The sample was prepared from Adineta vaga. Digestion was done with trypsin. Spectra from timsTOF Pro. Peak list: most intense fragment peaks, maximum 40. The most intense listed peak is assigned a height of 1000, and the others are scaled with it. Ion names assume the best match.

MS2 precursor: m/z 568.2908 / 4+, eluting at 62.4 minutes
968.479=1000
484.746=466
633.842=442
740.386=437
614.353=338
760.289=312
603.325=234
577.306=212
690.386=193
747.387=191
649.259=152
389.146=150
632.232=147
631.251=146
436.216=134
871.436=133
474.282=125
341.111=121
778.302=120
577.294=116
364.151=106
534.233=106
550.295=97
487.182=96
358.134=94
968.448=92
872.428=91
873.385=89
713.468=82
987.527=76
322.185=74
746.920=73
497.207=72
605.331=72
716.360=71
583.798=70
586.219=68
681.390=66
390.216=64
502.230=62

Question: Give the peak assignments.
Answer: 474.282 (y3+), 603.325 (y4+), 740.386 (y5+), 871.436 (y6+), 436.216 (y6++), 968.479 (y7+), 484.746 (y7++), 577.306 (y9++), 633.842 (y10++), 690.386 (y11++), 746.920 (y12++), 534.233 (b4+), 649.259 (b5+), 778.302 (b6+), 681.390 (y11-H2O++), 389.146 (b3-NH3+), 631.251 (b5-H2O+), 632.232 (b5-NH3+), 760.289 (b6-H2O+), 873.385 (b7-H2O+), 358.134 (NQD internal), 487.182 (NQDE internal)

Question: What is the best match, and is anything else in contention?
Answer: QYNQDEIILGKPMHEWLR (almost certain)

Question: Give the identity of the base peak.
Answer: m/z 968.479 is identified as y7+, representing the last 7 residues (PMHEWLR), charge 1+.

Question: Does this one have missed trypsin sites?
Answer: Missed sites: 0.

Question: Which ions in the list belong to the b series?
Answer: b4, b5 and b6.

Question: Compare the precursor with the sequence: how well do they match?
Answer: Theoretical m/z 568.2901; mass error +1.2 ppm.